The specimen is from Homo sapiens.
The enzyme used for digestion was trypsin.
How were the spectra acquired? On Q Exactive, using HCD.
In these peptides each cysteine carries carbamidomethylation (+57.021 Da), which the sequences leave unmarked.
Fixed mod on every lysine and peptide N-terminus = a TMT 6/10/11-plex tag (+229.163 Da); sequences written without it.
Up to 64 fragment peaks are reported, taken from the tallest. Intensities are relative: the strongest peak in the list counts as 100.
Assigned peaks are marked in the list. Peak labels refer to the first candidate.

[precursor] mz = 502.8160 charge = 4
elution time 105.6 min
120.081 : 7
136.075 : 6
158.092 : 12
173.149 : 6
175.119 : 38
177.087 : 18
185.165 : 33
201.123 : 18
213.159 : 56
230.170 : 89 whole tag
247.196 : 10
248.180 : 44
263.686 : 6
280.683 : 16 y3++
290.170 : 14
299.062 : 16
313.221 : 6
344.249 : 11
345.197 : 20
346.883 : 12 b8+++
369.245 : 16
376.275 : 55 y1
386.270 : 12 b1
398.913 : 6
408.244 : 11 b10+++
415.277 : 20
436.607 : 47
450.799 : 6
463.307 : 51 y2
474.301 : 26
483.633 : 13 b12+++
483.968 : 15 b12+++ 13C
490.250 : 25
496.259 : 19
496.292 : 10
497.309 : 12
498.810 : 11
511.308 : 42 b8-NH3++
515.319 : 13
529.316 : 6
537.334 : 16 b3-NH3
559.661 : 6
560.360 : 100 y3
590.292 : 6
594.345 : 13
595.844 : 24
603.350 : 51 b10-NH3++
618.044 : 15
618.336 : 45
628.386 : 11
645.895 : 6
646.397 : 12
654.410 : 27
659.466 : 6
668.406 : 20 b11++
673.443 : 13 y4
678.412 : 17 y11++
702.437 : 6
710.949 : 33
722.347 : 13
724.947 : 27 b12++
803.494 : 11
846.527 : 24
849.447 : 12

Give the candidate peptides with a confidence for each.
RPAVASARPSILPSK
How sure: secure, 99%

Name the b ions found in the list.
b1, b8, b10, b11 and b12.

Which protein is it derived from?
Microtubule-associated protein 4 (MAP4, P27816), residues 755 to 769.

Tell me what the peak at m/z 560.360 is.
Identity of m/z 560.360: y3 - the last 3 residues (PSK), charge 1+.

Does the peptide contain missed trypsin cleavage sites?
The peptide contains none.